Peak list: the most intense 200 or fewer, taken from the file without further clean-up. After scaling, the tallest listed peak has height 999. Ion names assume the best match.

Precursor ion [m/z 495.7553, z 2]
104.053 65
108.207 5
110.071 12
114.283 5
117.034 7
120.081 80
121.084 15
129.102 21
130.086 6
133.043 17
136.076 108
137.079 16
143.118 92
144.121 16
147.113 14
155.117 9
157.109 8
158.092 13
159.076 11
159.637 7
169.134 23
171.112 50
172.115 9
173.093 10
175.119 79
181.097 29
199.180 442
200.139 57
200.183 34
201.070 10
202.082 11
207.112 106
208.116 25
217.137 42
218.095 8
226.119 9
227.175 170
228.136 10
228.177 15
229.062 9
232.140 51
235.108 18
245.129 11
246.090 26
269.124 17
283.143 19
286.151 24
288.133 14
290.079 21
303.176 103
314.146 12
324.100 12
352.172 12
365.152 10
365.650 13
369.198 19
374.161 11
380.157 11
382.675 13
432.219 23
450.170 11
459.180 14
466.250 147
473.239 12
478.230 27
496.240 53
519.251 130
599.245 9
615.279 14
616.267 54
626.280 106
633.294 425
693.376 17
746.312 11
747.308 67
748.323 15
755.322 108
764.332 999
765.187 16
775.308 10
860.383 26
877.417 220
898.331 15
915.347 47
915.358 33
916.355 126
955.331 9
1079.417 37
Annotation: 175.119 (y1 +R); 303.176 (y2 +Q); 432.219 (y3 +E); 519.251 (y4 +S); 633.294 (y5 +N); 764.332 (y6 +M); 382.675 (y6^2); 877.417 (y7 +L); 227.175 (b2 +LL); 157.109 (y1-H2O); 158.092 (y1-NH3); 286.151 (y2-NH3); 615.279 (y5-H2O); 616.267 (y5-NH3); 747.308 (y6-NH3); 374.161 (y6-NH3^2); 860.383 (y7-NH3); 199.180 (a2); 202.082 (internal-NS); 217.137 (internal-LM-CO); 218.095 (internal-MN-CO); 245.129 (internal-LM); 246.090 (internal-MN); 459.180 (internal-NSEQ); 104.053 (M immonium); 200.183 (a2 iso1); 228.177 (b2 iso1)
Shortlist:
1) LLMNSEQR - 99%
PTMs: none; Mass error: -0.4 ppm; Matched intensity: 63%; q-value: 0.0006; Order not fixed by the main ion series: none

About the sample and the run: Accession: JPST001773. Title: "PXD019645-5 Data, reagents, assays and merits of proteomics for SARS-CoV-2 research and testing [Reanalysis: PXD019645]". The proteins were cleaved with trypsin. The instrument in this experiment was Orbitrap Fusion Lumos.